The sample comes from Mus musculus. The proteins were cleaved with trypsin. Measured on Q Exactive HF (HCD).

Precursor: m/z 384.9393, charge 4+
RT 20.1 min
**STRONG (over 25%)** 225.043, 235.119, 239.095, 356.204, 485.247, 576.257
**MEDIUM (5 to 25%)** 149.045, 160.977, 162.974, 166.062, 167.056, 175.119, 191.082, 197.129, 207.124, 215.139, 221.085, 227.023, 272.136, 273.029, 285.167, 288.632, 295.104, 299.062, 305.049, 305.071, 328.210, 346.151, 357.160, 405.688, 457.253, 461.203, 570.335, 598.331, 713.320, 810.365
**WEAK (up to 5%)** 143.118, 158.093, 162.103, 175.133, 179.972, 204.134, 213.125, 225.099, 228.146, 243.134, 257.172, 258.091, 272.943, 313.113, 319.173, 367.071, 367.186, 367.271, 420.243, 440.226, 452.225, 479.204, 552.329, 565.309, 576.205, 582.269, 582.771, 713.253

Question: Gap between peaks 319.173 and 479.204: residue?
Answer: A gap of 160.031 fits cysteine (C) with carbamidomethylation, residue mass 160.031.

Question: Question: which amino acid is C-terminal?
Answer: R, arginine.

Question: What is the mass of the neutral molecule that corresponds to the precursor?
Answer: Take the m/z, subtract 1.00728, multiply what remains by 4, and you get 1535.728 Da.

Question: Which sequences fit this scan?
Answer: RAGAELEPHPC(+57.02)SGR
Confidence in the match: 99%
Close rivals: -

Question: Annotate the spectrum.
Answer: 576.257 is y5, 235.119 is int PH, 485.247 is b5, 356.204 is b4, 285.167 is b3, 328.210 is a4, 405.688 is y7++, 598.331 is b6, 357.160 is y6++, 207.124 is int PH-CO, 457.253 is a5, 461.203 is y8-H2O++, 713.320 is y6, 810.365 is y7, 288.632 is y5++, 215.139 is int EL-CO, 570.335 is a6, 175.119 is y1, 479.204 is y4, 158.093 is y1-NH3, 228.146 is b2, 582.771 is y10-H2O++ 13C, 319.173 is y3, 243.134 is int EL, 258.091 is int PC(+57.02), 582.269 is y10-H2O++, 257.172 is a3

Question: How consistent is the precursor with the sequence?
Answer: Referenced to the computed m/z of 384.9389, the error is +1.2 ppm.

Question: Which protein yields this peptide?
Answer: Hypocretin neuropeptide precursor (Hcrt, O55241), residues 99 to 112.

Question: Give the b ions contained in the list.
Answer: b2, b3, b4, b5 and b6.

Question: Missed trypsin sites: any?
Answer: 1 found, after R1.